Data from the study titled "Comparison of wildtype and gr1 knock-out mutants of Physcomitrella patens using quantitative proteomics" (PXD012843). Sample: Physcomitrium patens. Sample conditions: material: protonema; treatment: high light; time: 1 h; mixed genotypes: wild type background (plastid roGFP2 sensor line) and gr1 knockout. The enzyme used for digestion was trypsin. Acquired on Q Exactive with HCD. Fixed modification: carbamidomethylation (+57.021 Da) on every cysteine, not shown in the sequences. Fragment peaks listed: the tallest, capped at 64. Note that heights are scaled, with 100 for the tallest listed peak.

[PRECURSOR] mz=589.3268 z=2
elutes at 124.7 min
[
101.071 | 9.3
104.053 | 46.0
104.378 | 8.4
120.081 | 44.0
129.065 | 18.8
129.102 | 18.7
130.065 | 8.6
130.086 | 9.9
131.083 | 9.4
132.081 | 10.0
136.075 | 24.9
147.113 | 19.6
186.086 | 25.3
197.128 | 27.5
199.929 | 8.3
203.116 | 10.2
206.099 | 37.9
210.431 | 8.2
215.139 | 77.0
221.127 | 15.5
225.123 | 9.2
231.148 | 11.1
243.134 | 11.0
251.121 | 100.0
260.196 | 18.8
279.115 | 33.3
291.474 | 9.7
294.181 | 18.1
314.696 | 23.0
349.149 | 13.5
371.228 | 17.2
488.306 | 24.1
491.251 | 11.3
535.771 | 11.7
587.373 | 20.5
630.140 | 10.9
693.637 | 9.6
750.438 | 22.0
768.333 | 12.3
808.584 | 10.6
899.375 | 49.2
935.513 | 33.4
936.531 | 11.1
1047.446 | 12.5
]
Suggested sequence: EIGQYVVEIK
Estimated confidence: 99%
Modifications: none
Chemical formula: C54H88N12O17
Matched intensity: 36%
Observed mass: 1176.639 Da
Annotation: imm Q at 101.07, y1-H2O at 129.10, y1-NH3 at 130.09, imm Y at 136.08, y1 at 147.11, a2 at 215.14, b2-H2O at 225.12, b2 at 243.13, y2 at 260.20, int(GQY) at 349.15, y3-H2O at 371.23, y4 at 488.31, int(YVVE) at 491.25, y5 at 587.37, y6 at 750.44, y8 at 935.51